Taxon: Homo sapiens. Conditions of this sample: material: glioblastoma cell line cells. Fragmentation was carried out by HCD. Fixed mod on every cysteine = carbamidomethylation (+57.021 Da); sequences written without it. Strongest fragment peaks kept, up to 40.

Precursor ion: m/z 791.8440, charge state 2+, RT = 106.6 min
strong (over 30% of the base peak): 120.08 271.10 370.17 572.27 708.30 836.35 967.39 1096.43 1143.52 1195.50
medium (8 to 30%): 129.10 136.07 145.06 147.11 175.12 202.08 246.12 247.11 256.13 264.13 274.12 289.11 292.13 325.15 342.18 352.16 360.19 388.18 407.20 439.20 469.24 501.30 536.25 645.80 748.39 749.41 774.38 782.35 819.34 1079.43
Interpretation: SGGSVVEMQGDEMTR [99%]
Modified residues: none; Formula: C61H103N19O26S2; Monoisotopic mass: 1581.6763 Da; Error: -1.8 ppm; Share of listed intensity explained: 60%; Bond coverage: 11 of 14; Observed mass: 1581.673 Da; Order taken from the database: S1-G2, G10-D11, M13-T14
Fragment annotation:
y10+ 1195.50
y9+ 1096.43
y6+ 708.30
y8+ 967.39
b5-H2O+ 370.17
y7+ 836.35
b4-H2O+ 271.10
b5+ 388.18
y4+ 536.25
b6-H2O+ 469.24
b3+ 202.08
y1+ 175.12
b4+ 289.11
b2+ 145.06
y7-NH3+ 819.34
y3+ 407.20
a5+ 360.19